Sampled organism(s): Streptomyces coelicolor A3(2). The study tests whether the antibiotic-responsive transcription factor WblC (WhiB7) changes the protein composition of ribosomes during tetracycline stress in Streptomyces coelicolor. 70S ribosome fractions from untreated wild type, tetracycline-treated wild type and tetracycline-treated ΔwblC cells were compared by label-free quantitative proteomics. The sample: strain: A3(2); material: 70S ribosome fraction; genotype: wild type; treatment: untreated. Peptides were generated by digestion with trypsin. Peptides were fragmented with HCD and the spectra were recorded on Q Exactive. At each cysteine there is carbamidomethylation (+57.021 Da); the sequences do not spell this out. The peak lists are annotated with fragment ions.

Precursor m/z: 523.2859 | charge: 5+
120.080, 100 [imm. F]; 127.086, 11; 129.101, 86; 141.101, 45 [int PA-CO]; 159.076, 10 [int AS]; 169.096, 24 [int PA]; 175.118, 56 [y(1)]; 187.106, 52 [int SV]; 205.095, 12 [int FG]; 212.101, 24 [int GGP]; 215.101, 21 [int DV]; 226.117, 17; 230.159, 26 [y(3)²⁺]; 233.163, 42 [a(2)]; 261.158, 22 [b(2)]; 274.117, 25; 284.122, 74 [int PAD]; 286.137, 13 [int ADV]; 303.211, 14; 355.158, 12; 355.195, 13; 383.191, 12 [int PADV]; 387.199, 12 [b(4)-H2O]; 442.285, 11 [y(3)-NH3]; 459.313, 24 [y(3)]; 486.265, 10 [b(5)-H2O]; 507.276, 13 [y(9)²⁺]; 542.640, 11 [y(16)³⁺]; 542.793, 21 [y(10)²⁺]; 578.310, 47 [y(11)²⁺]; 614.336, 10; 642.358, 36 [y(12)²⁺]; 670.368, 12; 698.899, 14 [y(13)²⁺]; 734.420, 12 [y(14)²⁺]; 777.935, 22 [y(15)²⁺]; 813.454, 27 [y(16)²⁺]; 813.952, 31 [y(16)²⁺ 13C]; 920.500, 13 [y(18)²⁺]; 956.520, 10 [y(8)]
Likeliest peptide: LFGSVTPADVASAIKAAGGPEVDKRR
Conf.: 0.99
Monoisotopic mass: 2611.4082 Da | Precursor error: -5.8 ppm | Protein: Large ribosomal subunit protein bL9 (rplI, Q9X8U5) | Protein positions: 89-114 | Species: Streptomyces coelicolor | Observed mass: 2611.393 Da | Stretches of unproven order: L1-F2, G3-A8, D9-V10, G19-D23, K24-R25